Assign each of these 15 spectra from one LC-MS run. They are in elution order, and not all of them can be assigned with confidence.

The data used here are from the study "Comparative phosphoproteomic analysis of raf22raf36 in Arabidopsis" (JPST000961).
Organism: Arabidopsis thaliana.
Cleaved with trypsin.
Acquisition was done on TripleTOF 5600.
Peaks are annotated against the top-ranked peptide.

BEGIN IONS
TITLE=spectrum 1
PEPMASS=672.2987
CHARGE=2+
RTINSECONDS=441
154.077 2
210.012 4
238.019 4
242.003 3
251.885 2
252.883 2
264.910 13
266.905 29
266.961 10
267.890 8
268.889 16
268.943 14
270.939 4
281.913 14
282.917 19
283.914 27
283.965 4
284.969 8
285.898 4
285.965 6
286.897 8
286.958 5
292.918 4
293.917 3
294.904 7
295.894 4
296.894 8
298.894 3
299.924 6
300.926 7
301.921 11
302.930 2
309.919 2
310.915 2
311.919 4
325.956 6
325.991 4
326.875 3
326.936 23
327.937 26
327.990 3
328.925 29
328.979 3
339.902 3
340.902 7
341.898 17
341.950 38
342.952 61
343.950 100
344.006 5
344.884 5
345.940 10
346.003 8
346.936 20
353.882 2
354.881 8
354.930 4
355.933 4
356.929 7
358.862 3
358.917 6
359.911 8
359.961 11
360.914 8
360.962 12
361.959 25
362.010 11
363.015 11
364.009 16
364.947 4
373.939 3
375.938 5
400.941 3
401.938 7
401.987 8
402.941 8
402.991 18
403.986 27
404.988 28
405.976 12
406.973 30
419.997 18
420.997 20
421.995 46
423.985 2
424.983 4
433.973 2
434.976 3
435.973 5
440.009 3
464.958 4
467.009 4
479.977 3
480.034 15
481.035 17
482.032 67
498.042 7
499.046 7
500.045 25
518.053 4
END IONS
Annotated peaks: none
Suggested sequence: ENIIAS(+79.97)ASSPM(+15.99)K
Confidence: tentative
Lower-ranked matches: ENIIASASS(+79.97)PM(+15.99)K (speculative)
Localization is not certain.

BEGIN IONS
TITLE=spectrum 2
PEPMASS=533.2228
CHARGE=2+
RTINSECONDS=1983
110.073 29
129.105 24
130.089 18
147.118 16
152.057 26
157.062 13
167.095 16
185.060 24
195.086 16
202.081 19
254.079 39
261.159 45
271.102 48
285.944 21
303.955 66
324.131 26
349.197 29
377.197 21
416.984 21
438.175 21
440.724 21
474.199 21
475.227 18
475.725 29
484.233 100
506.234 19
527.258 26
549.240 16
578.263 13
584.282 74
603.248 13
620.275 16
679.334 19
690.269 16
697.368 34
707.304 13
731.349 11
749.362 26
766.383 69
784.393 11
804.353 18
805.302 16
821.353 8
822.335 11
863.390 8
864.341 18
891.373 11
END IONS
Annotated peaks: 110.073 imm. H; 130.089 y1-NH3; 185.060 b2-NH3; 202.081 b2; 261.159 y2; 271.102 b3-H3PO4; 324.131 internal GHE; 438.175 internal GHEN; 440.724 y8-H3PO4(2+); 484.233 precursor-H3PO4(2+); 527.258 y4; 578.263 b6-H3PO4; 584.282 y5; 697.368 y6; 707.304 b7-H3PO4; 766.383 y7-H3PO4; 805.302 b7; 821.353 b8-H3PO4
Suggested sequence: SNS(+79.97)LGHENK
Confidence: good
Lower-ranked matches: S(+79.97)NSLGHENK (speculative)
Localization is not certain.
Mods: phosphorylation on S3; Elemental formula: C39H65N14O19P; Monoisotopic mass: 1064.4288 Da; Precursor error: +2.1 ppm

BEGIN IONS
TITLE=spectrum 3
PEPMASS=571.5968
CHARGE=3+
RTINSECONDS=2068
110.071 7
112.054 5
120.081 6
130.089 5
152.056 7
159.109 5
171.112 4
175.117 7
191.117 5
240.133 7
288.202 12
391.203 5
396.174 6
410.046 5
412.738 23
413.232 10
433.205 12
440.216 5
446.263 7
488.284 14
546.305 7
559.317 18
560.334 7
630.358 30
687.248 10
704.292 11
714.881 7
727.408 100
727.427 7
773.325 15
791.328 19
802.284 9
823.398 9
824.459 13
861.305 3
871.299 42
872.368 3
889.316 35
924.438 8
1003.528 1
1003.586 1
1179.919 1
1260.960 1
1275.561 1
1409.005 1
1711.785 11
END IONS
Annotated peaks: 120.081 imm. F; 175.117 y1; 240.133 internal PAA; 288.202 y2; 396.174 b7-H3PO4(2+); 412.738 y8(2+); 440.216 internal PAAAE; 488.284 y4; 559.317 y5; 630.358 y6; 687.248 b5; 704.292 b6-H3PO4; 727.408 y7; 791.328 b7-H3PO4; 802.284 b6; 824.459 y8; 871.299 b7-H2O; 889.316 b7
Suggested sequence: TRS(+79.97)FDDSPPAAAELR
Confidence: fair
Lower-ranked matches: T(+79.97)RSFDDSPPAAAELR (speculative)
Localization is not certain.

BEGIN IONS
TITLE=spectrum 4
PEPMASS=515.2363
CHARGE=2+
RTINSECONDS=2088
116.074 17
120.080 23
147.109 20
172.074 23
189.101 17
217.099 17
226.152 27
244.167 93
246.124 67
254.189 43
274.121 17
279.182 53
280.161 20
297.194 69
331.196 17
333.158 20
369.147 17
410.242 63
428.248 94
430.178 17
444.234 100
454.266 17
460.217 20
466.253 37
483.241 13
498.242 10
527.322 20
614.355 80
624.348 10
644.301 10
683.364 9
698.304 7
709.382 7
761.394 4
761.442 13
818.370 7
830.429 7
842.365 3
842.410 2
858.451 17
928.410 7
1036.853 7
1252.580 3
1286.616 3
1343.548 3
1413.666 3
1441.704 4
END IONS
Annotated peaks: 120.080 imm. F; 244.167 y2; 331.196 y3; 410.242 y4-H2O; 428.248 y4; 466.253 precursor-H3PO4(2+); 527.322 y5; 614.355 y6; 830.429 y8-H3PO4; 928.410 y8
Suggested sequence: TS(+79.97)FSVPSPK
Confidence: good
Lower-ranked matches: T(+79.97)SFSVPSPK (speculative)
Localization is not certain.
Mods: phosphorylation on S2; Elemental formula: C43H69N10O17P; Monoisotopic mass: 1028.4580 Da; Precursor error: +0.1 ppm

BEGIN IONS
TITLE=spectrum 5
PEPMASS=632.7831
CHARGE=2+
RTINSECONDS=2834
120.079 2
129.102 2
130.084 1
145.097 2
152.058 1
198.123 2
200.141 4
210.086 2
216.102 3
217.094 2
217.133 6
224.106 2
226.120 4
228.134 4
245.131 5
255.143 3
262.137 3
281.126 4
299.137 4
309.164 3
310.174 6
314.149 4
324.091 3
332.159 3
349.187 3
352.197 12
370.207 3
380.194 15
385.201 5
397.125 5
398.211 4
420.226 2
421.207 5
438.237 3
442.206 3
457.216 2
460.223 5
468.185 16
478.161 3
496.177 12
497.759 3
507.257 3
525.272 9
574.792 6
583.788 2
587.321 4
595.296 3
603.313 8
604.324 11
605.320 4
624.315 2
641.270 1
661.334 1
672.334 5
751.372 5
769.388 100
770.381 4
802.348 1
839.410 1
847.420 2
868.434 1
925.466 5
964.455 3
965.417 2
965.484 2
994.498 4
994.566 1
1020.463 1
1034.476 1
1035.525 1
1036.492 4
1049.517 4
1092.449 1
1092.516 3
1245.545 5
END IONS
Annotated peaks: 120.079 imm. F; 129.102 y1-H2O; 130.084 y1-NH3; 145.097 a2; 299.137 b4-H3PO4; 310.174 y2; 314.149 internal PFS-H2O; 332.159 internal PFS; 385.201 y6(2+); 398.211 b5-H3PO4; 420.226 y3-H2O; 421.207 y3-NH3; 438.237 y3; 468.185 a5; 478.161 b5-H2O; 496.177 b5; 497.759 y9-H3PO4(2+); 507.257 y4-H2O; 525.272 y4; 583.788 precursor-H3PO4(2+); 672.334 y5; 751.372 y6-H2O; 769.388 y6; 925.466 y8; 994.498 y9-H3PO4; 1020.463 b10-H3PO4
Suggested sequence: ATS(+79.97)GVPFSQYK
Confidence: fair
Lower-ranked matches: AT(+79.97)SGVPFSQYK (speculative)
Localization is not certain.

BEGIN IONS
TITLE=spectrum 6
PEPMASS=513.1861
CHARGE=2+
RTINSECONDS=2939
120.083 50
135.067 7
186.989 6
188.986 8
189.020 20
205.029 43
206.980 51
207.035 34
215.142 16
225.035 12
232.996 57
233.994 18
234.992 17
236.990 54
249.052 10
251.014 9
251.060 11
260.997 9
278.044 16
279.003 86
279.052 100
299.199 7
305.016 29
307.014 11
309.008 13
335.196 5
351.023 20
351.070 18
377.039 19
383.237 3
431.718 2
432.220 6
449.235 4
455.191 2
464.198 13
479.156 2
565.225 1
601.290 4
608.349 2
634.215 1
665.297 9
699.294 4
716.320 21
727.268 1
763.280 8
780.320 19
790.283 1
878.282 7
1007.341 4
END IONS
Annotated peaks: 120.083 imm. F; 335.196 y3; 449.235 y4; 464.198 precursor-H3PO4(2+); 479.156 b4-H3PO4; 665.297 y6-H3PO4; 763.280 y6; 780.320 y7-H3PO4; 878.282 y7
Suggested sequence: FDS(+79.97)M(+15.99)NSTK
Confidence: good
Mods: phosphorylation on S3 and oxidation on M4; Elemental formula: C38H61N10O19PS; Monoisotopic mass: 1024.3573 Da; Precursor error: +0.4 ppm

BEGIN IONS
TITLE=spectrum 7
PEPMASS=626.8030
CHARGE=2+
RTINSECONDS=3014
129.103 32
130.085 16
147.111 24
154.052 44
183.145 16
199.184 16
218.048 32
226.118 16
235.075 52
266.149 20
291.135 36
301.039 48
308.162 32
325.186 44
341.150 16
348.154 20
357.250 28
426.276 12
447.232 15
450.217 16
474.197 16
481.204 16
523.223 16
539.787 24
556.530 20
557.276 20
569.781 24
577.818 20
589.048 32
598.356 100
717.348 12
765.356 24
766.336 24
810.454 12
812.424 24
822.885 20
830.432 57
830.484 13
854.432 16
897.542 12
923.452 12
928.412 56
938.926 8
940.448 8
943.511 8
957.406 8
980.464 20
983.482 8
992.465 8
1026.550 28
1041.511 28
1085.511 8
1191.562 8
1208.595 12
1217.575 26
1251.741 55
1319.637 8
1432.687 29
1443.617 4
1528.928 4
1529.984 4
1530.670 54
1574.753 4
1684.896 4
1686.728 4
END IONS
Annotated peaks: 129.103 y1-H2O; 130.085 y1-NH3; 147.111 y1; 308.162 b3-NH3; 325.186 b3; 357.250 y3; 426.276 y4-H2O; 557.276 b5-H3PO4; 569.781 y10(2+); 577.818 precursor-H3PO4(2+); 598.356 y6; 765.356 y7; 830.432 y8-H3PO4; 928.412 y8; 943.511 y9-H3PO4; 1041.511 y9
Suggested sequence: NPIYS(+79.97)PGSPIK
Confidence: firm
Mods: phosphorylation on S5; Elemental formula: C54H86N13O19P; Monoisotopic mass: 1251.5901 Da; Precursor error: +1.1 ppm

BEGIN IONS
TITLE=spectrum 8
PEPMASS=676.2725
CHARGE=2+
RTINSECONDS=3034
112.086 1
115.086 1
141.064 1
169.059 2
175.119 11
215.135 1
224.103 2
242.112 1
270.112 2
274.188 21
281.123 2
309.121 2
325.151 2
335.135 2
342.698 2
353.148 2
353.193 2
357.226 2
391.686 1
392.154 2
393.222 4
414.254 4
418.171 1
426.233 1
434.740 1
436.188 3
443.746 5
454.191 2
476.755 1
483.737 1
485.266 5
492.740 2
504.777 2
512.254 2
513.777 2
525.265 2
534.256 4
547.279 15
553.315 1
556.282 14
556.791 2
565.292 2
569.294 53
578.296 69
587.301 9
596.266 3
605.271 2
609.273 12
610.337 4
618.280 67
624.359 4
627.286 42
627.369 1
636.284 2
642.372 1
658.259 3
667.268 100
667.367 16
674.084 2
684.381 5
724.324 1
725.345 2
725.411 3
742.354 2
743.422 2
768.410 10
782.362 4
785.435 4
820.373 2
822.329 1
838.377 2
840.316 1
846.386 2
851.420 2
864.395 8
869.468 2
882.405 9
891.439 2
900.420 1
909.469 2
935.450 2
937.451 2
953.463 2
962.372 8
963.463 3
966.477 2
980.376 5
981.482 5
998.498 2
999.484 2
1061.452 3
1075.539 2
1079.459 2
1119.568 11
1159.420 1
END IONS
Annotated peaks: 112.086 imm. R-NH3; 169.059 b2-H2O; 175.119 y1; 270.112 b3-H3PO4; 274.188 y2; 342.698 y7-H3PO4(2+); 357.226 y3-H3PO4; 391.686 y7(2+); 393.222 y8-H3PO4(2+); 443.746 y9-H3PO4(2+); 483.737 y9-H2O(2+); 492.740 y9(2+); 534.256 y10-H3PO4(2+); 627.286 precursor-H3PO4(2+); 627.369 y6-H3PO4; 667.268 precursor-H2O(2+); 684.381 y7-H3PO4; 725.345 y6; 742.354 b8-H3PO4; 782.362 y7; 785.435 y8-H3PO4; 822.329 b8-H2O; 840.316 b8; 980.376 b10-H3PO4; 1079.459 b11-H3PO4; 1159.420 b11-H2O
Suggested sequence: EGT(+79.97)TTGGRGT(+79.97)VR
Confidence: good
Mods: phosphorylation on T3 and phosphorylation on T10; Elemental formula: C46H84N18O25P2; Monoisotopic mass: 1350.5330 Da; Precursor error: -1.9 ppm

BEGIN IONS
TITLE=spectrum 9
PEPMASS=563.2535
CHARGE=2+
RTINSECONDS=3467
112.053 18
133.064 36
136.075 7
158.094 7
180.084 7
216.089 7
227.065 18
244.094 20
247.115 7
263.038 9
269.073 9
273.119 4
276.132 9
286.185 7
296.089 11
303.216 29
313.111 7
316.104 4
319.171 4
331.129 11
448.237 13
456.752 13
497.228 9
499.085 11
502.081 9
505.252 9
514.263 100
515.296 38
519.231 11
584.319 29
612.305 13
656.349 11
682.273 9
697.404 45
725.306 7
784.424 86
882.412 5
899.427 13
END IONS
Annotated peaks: 227.065 b2-NH3; 244.094 b2; 286.185 y2-NH3; 303.216 y2; 331.129 b3; 456.752 y8-H3PO4(2+); 497.228 y8-NH3(2+); 514.263 precursor-H3PO4(2+); 515.296 y4; 584.319 y5-H3PO4; 697.404 y6-H3PO4; 882.412 y7
Suggested sequence: DQSLS(+79.97)PDRK
Confidence: good
Mods: phosphorylation on S5; Elemental formula: C42H73N14O20P; Monoisotopic mass: 1124.4863 Da; Precursor error: +5.4 ppm

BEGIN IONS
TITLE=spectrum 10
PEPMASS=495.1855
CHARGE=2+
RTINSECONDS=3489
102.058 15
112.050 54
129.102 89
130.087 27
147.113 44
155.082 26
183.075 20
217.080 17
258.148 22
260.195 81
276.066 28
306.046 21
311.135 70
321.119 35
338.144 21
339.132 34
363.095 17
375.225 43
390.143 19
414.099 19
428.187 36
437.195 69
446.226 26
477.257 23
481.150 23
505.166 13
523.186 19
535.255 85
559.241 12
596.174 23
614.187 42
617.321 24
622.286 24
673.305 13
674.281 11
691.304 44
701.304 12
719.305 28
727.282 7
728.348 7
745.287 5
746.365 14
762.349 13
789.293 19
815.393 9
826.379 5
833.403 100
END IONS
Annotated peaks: 129.102 y1-H2O; 130.087 y1-NH3; 147.113 y1; 183.075 b2-H2O; 260.195 y2; 363.095 internal SC(+57.02)D; 375.225 y3; 535.255 y4; 622.286 y5; 691.304 y6-H3PO4; 745.287 b7-H3PO4; 762.349 y7-H3PO4; 789.293 y6
Suggested sequence: EAS(+79.97)SC(+57.02)DLK
Confidence: firm
Mods: phosphorylation on S3 and carbamidomethylation on C5; Elemental formula: C35H61N10O19PS; Monoisotopic mass: 988.3573 Da; Precursor error: -0.8 ppm

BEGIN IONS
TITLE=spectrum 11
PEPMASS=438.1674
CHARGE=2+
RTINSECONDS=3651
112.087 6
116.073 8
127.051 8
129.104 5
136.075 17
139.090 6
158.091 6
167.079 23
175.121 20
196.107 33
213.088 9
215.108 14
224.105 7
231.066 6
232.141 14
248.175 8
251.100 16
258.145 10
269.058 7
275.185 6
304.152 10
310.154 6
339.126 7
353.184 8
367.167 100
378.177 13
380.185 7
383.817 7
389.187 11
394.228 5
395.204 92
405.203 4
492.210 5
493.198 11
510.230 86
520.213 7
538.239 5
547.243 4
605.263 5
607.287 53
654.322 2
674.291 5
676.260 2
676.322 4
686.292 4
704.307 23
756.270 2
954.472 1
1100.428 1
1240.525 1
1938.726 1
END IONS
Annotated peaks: 112.087 imm. R-NH3; 136.075 imm. Y; 158.091 y1-NH3; 175.121 y1; 213.088 internal PD; 232.141 y2; 269.058 b2; 378.177 y3-NH3; 389.187 precursor-H3PO4(2+); 395.204 y3; 492.210 y4-H2O; 493.198 y4-NH3; 510.230 y4; 607.287 y5; 756.270 y6-H2O
Suggested sequence: TS(+79.97)PDYGR
Confidence: good
Lower-ranked matches: T(+79.97)SPDYGR (speculative)
Localization is not certain.
Mods: phosphorylation on S2; Elemental formula: C33H51N10O16P; Monoisotopic mass: 874.3222 Da; Precursor error: -2.2 ppm

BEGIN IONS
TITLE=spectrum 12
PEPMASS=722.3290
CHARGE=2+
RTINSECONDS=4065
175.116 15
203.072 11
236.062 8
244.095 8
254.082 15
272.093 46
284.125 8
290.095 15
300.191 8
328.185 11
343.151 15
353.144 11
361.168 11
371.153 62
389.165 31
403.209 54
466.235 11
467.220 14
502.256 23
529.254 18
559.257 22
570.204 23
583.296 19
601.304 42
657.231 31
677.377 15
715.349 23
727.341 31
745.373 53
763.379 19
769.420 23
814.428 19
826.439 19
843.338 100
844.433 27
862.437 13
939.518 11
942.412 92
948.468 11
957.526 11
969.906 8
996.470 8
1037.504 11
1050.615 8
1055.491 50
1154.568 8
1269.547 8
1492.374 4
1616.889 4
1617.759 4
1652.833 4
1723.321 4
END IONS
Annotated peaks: 175.116 y1; 272.093 b3-H2O; 290.095 b3; 300.191 internal SVL; 361.168 a4; 371.153 b4-H2O; 389.165 b4; 403.209 y3; 502.256 b5; 559.257 y5-H3PO4; 570.204 y4; 583.296 b6-H2O; 601.304 b6; 657.231 y5; 745.373 y7-H3PO4; 769.420 b8-H2O; 843.338 y7; 844.433 y8-H3PO4; 942.412 y8; 957.526 y9-H3PO4; 1037.504 y9-H2O; 1055.491 y9; 1154.568 y10; 1269.547 b12
Suggested sequence: DSSVLVSVSS(+79.97)PMR
Confidence: good
Lower-ranked matches: DSSVLVSVS(+79.97)SPMR (speculative)
Localization is not certain.
Mods: phosphorylation on S10; Elemental formula: C56H99N16O24PS; Monoisotopic mass: 1442.6476 Da; Precursor error: -2.9 ppm

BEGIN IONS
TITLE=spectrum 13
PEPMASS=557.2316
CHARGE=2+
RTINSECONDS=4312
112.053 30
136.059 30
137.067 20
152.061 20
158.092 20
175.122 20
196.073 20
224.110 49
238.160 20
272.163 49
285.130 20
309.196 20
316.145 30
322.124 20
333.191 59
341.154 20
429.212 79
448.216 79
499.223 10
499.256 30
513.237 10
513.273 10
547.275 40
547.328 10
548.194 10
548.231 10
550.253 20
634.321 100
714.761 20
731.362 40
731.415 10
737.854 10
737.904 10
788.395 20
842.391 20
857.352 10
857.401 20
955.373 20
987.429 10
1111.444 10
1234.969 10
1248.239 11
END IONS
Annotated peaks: 158.092 y1-NH3; 175.122 y1; 333.191 y3; 429.212 y9-H3PO4(2+); 448.216 y4; 547.275 y5; 548.231 precursor-H2O(2+); 634.321 y6; 731.362 y7; 788.395 y8; 857.401 y9-H3PO4; 955.373 y9
Suggested sequence: ASS(+79.97)GPSVDSAR
Confidence: good
Lower-ranked matches: AS(+79.97)SGPSVDSAR (speculative)
Localization is not certain.
Mods: phosphorylation on S3; Elemental formula: C40H69N14O21P; Monoisotopic mass: 1112.4499 Da; Precursor error: -1.2 ppm

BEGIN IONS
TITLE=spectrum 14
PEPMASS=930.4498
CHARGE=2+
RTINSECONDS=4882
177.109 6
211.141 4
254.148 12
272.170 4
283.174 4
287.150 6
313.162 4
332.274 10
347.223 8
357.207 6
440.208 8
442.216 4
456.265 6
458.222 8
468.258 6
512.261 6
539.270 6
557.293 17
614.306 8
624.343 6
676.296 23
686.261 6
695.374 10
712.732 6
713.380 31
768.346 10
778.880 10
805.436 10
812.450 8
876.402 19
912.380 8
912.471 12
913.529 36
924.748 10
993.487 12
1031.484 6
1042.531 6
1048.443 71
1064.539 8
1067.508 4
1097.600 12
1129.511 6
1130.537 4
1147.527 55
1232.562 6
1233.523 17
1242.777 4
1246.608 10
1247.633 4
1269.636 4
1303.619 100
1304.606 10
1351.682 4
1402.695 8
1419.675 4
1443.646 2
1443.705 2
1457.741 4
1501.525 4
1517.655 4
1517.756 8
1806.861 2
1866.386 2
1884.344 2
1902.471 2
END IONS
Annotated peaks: 254.148 b3-H2O; 440.208 b5-H2O; 458.222 b5; 557.293 b6; 614.306 b7; 676.296 y6; 695.374 b8-H2O; 713.380 b8; 812.450 b9; 876.402 y8; 1048.443 y10; 1097.600 b12; 1129.511 y11-H2O; 1147.527 y11; 1246.608 y12; 1303.619 y13; 1402.695 y14
Suggested sequence: ASLADVGVVGDLSNEDGNK
Confidence: good
Mods: none; Elemental formula: C76H126N22O32; Monoisotopic mass: 1858.8908 Da; Precursor error: -3.1 ppm

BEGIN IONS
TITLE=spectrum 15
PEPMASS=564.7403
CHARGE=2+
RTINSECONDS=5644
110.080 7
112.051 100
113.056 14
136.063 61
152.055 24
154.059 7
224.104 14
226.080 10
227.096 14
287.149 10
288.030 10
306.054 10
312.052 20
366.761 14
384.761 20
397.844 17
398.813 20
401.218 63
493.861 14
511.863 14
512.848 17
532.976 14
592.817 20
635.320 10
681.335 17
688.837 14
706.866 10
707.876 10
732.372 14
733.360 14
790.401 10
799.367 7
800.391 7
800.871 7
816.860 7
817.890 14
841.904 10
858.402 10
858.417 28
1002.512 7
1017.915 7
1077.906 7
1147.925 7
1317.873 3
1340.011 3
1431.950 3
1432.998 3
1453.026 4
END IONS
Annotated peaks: 401.218 y3; 635.320 y5; 732.372 y6; 858.417 y8-H3PO4
Suggested sequence: ATS(+79.97)GPAYPER
Confidence: fair
Lower-ranked matches: AT(+79.97)SGPAYPER (speculative)
Localization is not certain.